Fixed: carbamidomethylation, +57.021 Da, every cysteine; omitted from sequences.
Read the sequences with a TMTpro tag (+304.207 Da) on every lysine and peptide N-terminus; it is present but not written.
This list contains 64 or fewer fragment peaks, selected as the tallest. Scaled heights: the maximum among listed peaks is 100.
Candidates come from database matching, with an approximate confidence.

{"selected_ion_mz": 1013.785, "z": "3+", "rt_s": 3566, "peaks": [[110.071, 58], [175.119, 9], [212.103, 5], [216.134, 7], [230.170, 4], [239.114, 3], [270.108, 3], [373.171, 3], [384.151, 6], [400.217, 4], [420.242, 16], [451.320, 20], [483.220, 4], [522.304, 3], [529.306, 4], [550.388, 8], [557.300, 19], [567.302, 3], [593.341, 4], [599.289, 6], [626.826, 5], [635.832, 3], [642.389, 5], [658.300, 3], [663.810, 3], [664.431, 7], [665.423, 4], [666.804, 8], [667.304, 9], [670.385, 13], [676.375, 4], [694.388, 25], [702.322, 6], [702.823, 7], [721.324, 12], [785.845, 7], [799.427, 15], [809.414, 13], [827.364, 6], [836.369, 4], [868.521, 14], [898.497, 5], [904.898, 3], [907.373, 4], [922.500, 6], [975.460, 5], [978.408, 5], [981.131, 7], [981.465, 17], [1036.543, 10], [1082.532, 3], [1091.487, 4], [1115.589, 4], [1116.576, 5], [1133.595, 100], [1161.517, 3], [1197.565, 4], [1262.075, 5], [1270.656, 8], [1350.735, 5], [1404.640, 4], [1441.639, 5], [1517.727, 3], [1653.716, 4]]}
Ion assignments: 110.071 imm. H, 175.119 y1, 212.103 int. PN, 239.114 int. TH, 400.217 b4++, 420.242 b1, 522.304 y4, 529.306 a2, 557.300 b2, 567.302 y10++, 593.341 y5, 599.289 b8-H3PO4++, 626.826 y11-H2O++, 635.832 y11++, 642.389 a3, 663.810 b9-H3PO4++, 670.385 b3, 676.375 y6-H2O, 694.388 y6, 721.324 b10-H3PO4++, 785.845 b11-H3PO4++, 799.427 b4, 809.414 y7, 836.369 b12-H3PO4++, 898.497 b5, 904.898 b13-H3PO4++, 922.500 y8, 981.131 precursor-H3PO4+++, 981.465 precursor-H3PO4+++ isotope, 1036.543 y9, 1115.589 y10-H2O, 1116.576 y10-NH3, 1133.595 y10, 1197.565 b8-H3PO4, 1270.656 y11, 1441.639 b10-H3PO4
Hits:
#1 DHIEVS(ph)DDEDETHPNIDTASLFR (prob. 99%)
Mods: phosphorylation on S6 | Molecular formula: C119[13C]7H193N32[15N]2O51P | Calculated mass: 3038.3467 Da | Share of listed intensity explained: 72% | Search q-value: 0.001 | From protein: Hsp90 co-chaperone Cdc37 (CDC37, Q16543) | Residues: 8-30 | Protein's organism: Homo sapiens | Measured neutral mass: 3038.333 Da | Peptide ends: one end was not made by the enzyme

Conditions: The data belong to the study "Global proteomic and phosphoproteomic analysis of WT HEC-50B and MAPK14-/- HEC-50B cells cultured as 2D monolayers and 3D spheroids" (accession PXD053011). Origin (species): Homo sapiens. The sample: strain: HEC-50B; material: cells; time: 12 days culture; extract: phosphopeptides (Fe-NTA enrichment); mixed conditions: wild type and MAPK14 knockout, 2D monolayer and 3D spheroid; fraction: 4. Digestion of the proteins employed trypsin. Spectra were acquired by HCD fragmentation; the instrument was Orbitrap Exploris 480.